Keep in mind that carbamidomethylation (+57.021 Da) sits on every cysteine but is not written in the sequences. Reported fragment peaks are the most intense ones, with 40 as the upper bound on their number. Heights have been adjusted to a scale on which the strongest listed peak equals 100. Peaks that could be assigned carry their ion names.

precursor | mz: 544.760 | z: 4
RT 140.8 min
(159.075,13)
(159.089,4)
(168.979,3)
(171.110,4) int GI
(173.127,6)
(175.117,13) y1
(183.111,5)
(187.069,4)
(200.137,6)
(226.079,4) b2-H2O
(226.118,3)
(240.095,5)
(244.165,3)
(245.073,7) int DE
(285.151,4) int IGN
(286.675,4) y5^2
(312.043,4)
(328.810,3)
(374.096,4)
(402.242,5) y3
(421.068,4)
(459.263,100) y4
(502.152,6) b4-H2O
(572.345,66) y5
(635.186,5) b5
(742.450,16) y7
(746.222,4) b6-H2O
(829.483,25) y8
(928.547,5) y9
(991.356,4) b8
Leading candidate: ENEM[Oxidation]DENLEQVSGIIGNLR
Estimated probability: 0.99
Intensity explained: 80% | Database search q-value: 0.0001 | Measured neutral mass: 2175.011 Da | Stretches of unproven order: E1-D5, E6-L8, E9-Q10, G13-I14, N17-L18

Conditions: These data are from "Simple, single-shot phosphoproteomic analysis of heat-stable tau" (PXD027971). Species in the dataset: Macaca mulatta and Rattus norvegicus. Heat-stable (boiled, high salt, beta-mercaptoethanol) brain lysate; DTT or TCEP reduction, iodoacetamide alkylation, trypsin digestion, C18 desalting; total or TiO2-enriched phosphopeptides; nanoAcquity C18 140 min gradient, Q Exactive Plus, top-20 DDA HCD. Peptides were produced with trypsin as the protease.